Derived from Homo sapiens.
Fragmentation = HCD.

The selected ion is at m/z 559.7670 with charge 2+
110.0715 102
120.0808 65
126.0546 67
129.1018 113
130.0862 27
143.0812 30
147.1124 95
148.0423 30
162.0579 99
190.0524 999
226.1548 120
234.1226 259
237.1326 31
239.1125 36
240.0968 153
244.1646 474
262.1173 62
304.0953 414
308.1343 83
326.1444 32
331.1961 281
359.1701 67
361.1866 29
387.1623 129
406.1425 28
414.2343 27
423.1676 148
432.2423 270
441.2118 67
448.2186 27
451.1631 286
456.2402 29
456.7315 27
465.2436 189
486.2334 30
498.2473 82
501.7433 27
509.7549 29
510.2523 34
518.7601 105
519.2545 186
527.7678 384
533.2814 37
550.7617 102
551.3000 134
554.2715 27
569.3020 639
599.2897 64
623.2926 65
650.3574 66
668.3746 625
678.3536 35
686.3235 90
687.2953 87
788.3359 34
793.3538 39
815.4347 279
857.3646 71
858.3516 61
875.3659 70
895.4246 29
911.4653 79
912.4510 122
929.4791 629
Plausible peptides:
- (+42.01)-M(+15.99)NFVHTSPK 99%
PTMs: acetylation on the N-terminus and oxidation on M1 | Formula: C49H75N13O15S | Calculated mass: 1117.5226 Da | Taxon: Homo sapiens | Residues whose order the peaks leave open: none
Interpreted peaks:
- 190.0524: b1
- 569.3020: y5
- 929.4791: y8
- 668.3746: y6
- 244.1646: y2
- 304.0953: b2
- 527.7678: p-CH4SO(2+)
- 451.1631: b3
- 331.1961: y3
- 815.4347: y7
- 432.2423: y4
- 234.1226: int(NF-CO)
- 465.2436: y8(2+)
- 240.0968: b2-CH4SO
- 423.1676: a3
- 387.1623: b3-CH4SO
- 912.4510: y8-NH3
- 226.1548: y2-H2O
- 129.1018: y1-H2O
- 550.7617: p-H2O(2+)
- 110.0715: Imm-H
- 162.0579: a1
- 147.1124: y1
- 687.2953: b5
- 308.1343: int(HTS-H2O)
- 498.2473: int(NFVH)
- 911.4653: y8-H2O
- 857.3646: b7-H2O
- 875.3659: b7
- 650.3574: y6-H2O
- 623.2926: b5-CH4SO
- 120.0808: Imm-F
- 262.1173: int(NF)
- 239.1125: int(HT)
- 788.3359: b6
- 326.1444: int(HTS)
- 237.1326: int(VH)
- 486.2334: b4-CH4SO
- 361.1866: int(NFV)
- 456.2402: y8-H2O(2+)
- 414.2343: y4-H2O
- 456.7315: y8-NH3(2+)
- 130.0862: y1-NH3